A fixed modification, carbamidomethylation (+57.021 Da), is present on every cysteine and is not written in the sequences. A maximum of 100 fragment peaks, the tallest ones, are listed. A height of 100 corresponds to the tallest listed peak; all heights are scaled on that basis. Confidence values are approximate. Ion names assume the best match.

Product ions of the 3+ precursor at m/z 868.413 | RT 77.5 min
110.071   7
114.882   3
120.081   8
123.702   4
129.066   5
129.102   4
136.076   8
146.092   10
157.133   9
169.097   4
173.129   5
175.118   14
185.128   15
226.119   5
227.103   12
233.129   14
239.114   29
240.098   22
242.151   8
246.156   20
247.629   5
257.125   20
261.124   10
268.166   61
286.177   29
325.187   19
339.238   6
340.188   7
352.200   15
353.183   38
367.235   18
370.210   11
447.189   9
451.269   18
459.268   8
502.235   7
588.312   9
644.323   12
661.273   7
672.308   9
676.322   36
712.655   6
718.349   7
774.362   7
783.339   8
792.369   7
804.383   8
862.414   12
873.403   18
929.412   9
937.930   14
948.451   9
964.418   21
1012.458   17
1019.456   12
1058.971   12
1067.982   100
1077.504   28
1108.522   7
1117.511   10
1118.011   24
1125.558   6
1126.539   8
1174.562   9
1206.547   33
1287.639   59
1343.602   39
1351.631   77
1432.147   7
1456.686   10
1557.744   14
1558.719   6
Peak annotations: 1067.98 y18++, 1343.60 y11, 353.18 b3-NH3, 1206.55 y10, 239.11 b2-H2O, 1077.50 y9, 1118.01 y19++ 13C, 240.10 b2-NH3, 964.42 y8, 257.13 b2, 451.27 b4-H2O, 873.40 y15++, 352.20 b3-H2O, 175.12 y1, 937.93 y16++, 233.13 int PY-CO, 1557.74 y13, 862.41 parent-H2O+++, 1058.97 y18-H2O++, 1019.46 y17++, 370.21 b3, 1456.69 y12, 261.12 int PY, 1117.51 y19++, 588.31 y5, 929.41 y16-NH3++, 672.31 y11++, 447.19 int PYEG, 459.27 y4, 804.38 y7, 136.08 imm Y, 242.15 int QI, 110.07 imm H, 1108.52 y19-H2O++
Rank 1: QQIVPYEGMTLHELCSEEGVQR (prob. 99%)
Modifications: only the fixed ones
Chemical formula: C110H175N31O38S2
Calculated monoisotopic mass: 2602.2156 Da
Bond coverage: 16 of 21
Protein: PLU-1 family protein (TGME49_253750, S8F7G4)
Taxon: Toxoplasma gondii
Observed mass: 2602.217 Da
Residues whose order the peaks leave open: G8-M9, S16-E17, G19-Q21

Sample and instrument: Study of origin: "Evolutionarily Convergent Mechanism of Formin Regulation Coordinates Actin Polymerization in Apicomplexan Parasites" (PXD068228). Material from Toxoplasma gondii ME49 was analysed. Experimental condition: strain: ME49; extract: in-gel tryptic digest. For digestion, trypsin was used. The experiment used Orbitrap Eclipse as its mass spectrometer.